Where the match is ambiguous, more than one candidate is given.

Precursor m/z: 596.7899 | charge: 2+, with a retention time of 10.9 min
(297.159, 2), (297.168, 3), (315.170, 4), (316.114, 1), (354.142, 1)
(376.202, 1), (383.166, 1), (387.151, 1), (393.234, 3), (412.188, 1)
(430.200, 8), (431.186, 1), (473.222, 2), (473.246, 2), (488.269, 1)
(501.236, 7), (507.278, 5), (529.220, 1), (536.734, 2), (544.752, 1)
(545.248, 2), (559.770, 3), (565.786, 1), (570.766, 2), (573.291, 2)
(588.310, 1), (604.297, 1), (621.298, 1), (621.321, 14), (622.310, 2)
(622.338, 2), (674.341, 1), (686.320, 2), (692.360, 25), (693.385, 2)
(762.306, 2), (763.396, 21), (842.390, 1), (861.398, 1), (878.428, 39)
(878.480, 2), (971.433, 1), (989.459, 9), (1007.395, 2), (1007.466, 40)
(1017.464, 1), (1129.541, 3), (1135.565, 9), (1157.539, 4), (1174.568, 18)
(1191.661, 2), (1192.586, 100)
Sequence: GKEDAANNFAR
Reliability: 99%
Competing matches: nothing close
Mods: none
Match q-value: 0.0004
Neutral mass: 1191.565 Da
Termini: one end was not made by the enzyme
Residues whose order the peaks leave open: F9-R11
Explained peaks:
b3-18 297.159
b3 315.170
y3-17 376.202
y3 393.234
b4-18 412.188
b4 430.200
a5 473.246
b5 501.236
y4 507.278
y10-17^2+ 559.770
y5-17 604.297
y5 621.321
b7 686.320
y6 692.360
y7 763.396
y8-17 861.398
y8 878.428
y9-18 989.459
y9 1007.466
y10 1135.565
precursor 1192.586

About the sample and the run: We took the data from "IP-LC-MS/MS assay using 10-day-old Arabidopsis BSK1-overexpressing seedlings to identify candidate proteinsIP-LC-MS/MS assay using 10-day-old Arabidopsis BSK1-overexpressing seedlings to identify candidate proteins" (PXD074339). Material from Arabidopsis thaliana was analysed. The study seeks proteins that interact with the kinase BSK1 in Arabidopsis. Experimental condition: material: seedlings; time: 10 days; extract: anti-GFP immunoprecipitation. Cleaved with trypsin. The fragmentation method was CID, and the measurements were made on timsTOF Pro.